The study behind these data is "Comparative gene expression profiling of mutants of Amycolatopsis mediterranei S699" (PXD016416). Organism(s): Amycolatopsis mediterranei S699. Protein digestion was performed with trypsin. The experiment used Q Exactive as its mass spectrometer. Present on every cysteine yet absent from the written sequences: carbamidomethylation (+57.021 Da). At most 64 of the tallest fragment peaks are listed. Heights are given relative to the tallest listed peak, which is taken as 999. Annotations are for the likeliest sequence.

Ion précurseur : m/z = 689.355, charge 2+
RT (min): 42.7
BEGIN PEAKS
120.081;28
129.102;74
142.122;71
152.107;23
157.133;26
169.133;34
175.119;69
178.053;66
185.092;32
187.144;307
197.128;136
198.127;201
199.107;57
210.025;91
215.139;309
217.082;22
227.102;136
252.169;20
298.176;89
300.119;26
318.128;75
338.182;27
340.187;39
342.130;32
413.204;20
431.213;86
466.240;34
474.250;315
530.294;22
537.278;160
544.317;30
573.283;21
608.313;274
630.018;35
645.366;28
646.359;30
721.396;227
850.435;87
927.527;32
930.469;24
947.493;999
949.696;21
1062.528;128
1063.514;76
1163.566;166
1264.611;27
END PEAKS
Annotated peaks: y1 = 175.119; y2 = 338.182; y3 = 466.240; y4 = 537.278; y5 = 608.313; y6 = 721.396; y7 = 850.435; y8 = 947.493; y8++ = 474.250; y9 = 1062.528; y10 = 1163.566; y11 = 1264.611; b2 = 215.139; b4 = 431.213; y8-NH3 = 930.469; y10-H2O++ = 573.283; b2-H2O = 197.128; b3-H2O = 298.176; b4-H2O = 413.204; a2 = 187.144; internal-PE-CO = 199.107; internal-TD = 217.082; internal-PE = 227.102; internal-TTD-H2O = 300.119; internal-TTD = 318.128; internal-PEL = 340.187; internal-DPE = 342.130
Hits:
1. LTTDPELAAQYR - very strong, 99%
Mods: none
Cleavages seen: 11 of 11
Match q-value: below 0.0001
Organism: Amycolatopsis mediterranei
Measured neutral mass: 1376.695 Da
Stretches of unproven order: none